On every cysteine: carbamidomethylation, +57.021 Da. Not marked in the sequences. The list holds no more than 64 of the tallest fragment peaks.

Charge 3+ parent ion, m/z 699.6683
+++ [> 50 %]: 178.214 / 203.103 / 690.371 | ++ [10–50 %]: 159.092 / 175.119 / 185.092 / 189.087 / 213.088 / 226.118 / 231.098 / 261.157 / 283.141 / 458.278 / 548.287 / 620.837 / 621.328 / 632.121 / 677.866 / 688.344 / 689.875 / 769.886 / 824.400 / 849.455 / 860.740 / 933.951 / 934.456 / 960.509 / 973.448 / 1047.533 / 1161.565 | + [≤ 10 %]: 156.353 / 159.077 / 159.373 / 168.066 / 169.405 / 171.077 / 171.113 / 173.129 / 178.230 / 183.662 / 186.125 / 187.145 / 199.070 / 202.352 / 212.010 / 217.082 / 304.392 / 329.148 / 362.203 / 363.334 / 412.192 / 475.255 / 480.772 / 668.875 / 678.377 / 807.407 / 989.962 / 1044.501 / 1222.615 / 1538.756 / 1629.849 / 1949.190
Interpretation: TEGDGVYTLNNEKQWTNK (0.90)
Chemical formula: C90H137N25O33 | Calculated mass: 2095.9811 Da
Peak assignments:
| m/z | ion |
|---|---|
| 159.092 | W immonium |
| 203.103 | a2 |
| 213.088 | b2-H2O |
| 231.098 | b2 |
| 261.157 | y2 |
| 329.148 | internal-GDGV |
| 362.203 | y3 |
| 548.287 | y4 |
| 688.344 | y11++ |
| 769.886 | y12++ |
| 933.951 | y16++ |
| 934.456 | y16++ isotope |
| 989.962 | y17-NH3++ |
| 1047.533 | y8 |
| 1161.565 | y9 |
| 1538.756 | y12 |

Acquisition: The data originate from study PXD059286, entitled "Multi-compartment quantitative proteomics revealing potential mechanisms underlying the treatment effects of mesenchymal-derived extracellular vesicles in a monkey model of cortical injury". This sample is of Macaca mulatta origin. Experimental condition: material: depleted plasma; health: cortical injury of primary motor cortex; time: 14 days after injury (before second infusion). For digestion, trypsin was used. MS/MS on Orbitrap Fusion Lumos, fragmentation by HCD.